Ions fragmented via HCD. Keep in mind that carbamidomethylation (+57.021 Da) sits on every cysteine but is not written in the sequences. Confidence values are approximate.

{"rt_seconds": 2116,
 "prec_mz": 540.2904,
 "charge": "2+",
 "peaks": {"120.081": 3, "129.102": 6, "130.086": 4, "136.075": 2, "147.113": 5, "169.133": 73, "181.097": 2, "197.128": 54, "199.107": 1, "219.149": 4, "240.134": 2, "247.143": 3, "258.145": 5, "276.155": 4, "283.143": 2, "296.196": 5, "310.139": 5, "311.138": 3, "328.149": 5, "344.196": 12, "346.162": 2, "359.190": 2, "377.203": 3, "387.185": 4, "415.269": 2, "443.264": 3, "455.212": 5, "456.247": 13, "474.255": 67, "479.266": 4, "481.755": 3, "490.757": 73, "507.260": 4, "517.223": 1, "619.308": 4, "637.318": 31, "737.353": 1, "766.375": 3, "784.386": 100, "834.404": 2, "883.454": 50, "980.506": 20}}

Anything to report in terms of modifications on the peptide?
None to report.

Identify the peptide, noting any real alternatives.
* VPVFYPTEK (prob. 99%)

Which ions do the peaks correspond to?
120.081: imm(F); 129.102: y1-H2O+; 130.086: y1-NH3+; 136.075: imm(Y); 147.113: y1+; 169.133: a2+; 181.097: internal PT-H2O; 197.128: b2+; 199.107: internal PT; 219.149: internal VF-CO; 247.143: internal VF; 258.145: y2-H2O+; 276.155: y2+; 283.143: internal FY-CO; 296.196: b3+; 310.139: internal PTE-H2O; 311.138: internal FY; 328.149: internal PTE; 344.196: internal PVF; 359.190: y3-H2O+; 377.203: y3+; 415.269: a4+; 443.264: b4+; 456.247: y4-H2O+; 474.255: y4+; 481.755: y8-H2O++; 490.757: y8++; 507.260: internal PVFY; 619.308: y5-H2O+; 637.318: y5+; 766.375: y6-H2O+; 784.386: y6+; 883.454: y7+; 980.506: y8+

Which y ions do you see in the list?
y1, y2, y3, y4, y5, y6, y7 and y8.

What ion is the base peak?
The m/z 784.386 peak is y6+, meaning the last 6 residues (FYPTEK), charge 1+.

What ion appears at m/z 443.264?
At m/z 443.264 the ion is b4+, which denotes the first 4 residues (VPVF), charge 1+.